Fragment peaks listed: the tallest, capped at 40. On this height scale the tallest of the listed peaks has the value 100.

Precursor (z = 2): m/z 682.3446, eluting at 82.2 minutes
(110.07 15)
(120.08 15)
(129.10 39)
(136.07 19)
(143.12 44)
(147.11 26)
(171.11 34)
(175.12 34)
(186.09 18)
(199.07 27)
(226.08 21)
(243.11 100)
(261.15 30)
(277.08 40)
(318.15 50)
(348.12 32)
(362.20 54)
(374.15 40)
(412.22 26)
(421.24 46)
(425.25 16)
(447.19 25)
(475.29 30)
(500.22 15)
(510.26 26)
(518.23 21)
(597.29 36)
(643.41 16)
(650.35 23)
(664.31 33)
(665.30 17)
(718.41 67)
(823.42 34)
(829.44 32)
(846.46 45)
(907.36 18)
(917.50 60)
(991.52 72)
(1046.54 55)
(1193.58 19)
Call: AVM[Oxidation]EAQGSVLTNK (confidence 99%)
Modified residues: oxidation on M3 | Theoretical neutral mass: 1362.6813 Da | Intensity explained: 58% | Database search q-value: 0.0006 | Measured neutral mass: 1362.675 Da
Annotated peaks: 129.10 (y1-H2O), 143.12 (a2), 147.11 (y1), 171.11 (b2), 186.09 (int QG), 261.15 (y2), 277.08 (int M[Oxidation]E), 318.15 (b3), 348.12 (int M[Oxidation]EA), 362.20 (y3), 447.19 (b4), 475.29 (y4), 500.22 (b5-H2O), 518.23 (b5), 597.29 (y11^2+), 650.35 (precursor-CH4SO^2+), 718.41 (y7), 829.44 (y8-NH3), 846.46 (y8), 917.50 (y9), 1046.54 (y10), 1193.58 (y11)

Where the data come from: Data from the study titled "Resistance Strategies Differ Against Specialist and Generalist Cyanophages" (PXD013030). Sample details: organism: Synechococcus; treatment: cyanophage infection. The digest was prepared with trypsin. Spectra were acquired by HCD fragmentation; the instrument was Q Exactive.